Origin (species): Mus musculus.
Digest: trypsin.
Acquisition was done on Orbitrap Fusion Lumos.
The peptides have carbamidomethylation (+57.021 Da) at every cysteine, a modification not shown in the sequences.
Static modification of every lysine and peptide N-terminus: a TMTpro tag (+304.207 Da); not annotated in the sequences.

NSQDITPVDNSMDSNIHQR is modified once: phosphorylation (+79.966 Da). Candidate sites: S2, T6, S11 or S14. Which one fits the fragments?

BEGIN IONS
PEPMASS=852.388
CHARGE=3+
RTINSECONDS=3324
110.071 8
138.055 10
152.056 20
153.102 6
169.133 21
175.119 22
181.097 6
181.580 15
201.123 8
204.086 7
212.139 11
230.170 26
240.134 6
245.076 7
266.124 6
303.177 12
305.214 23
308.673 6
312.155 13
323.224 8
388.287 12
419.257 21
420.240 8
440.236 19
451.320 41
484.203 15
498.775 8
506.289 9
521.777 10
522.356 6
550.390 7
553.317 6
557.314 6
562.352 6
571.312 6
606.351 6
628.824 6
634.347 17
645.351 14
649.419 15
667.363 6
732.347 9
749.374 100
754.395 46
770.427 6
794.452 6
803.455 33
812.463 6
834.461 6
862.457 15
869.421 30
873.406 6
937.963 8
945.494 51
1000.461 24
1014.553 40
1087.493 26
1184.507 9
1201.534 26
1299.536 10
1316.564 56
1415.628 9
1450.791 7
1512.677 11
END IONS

NSQDIT(+79.97)PVDNSMDSNIHQR, modified at T6. The signal assigned to b3 at 634.347, b4 at 749.374 and b5 at 862.457 is compatible with T6 and not with S2. Judged by y9 at 1087.493, y10 at 1201.534 and y11 at 1316.564, the fit is to T6 and not to S11. For y6 at 754.395, y7 at 869.421 and y11 at 1316.564, T6 gives a match and placement on S14 gives none.

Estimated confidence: 99%
Peaks accounted for:
H immonium	110.07
y1	175.12
internal-HQ	266.12
y2	303.18
intact tag	305.21
internal-PVD	312.16
b1	419.26
y3	440.24
b2	506.29
y4	553.32
a3	606.35
b3	634.35
y5	667.36
b4-NH3	732.35
b4	749.37
y6	754.40
a5	834.46
b5	862.46
y7	869.42
b6-H3PO4	945.49
y8	1000.46
y9	1087.49
y10-NH3	1184.51
y10	1201.53
y11-NH3	1299.54
y11	1316.56
y12	1415.63
y13	1512.68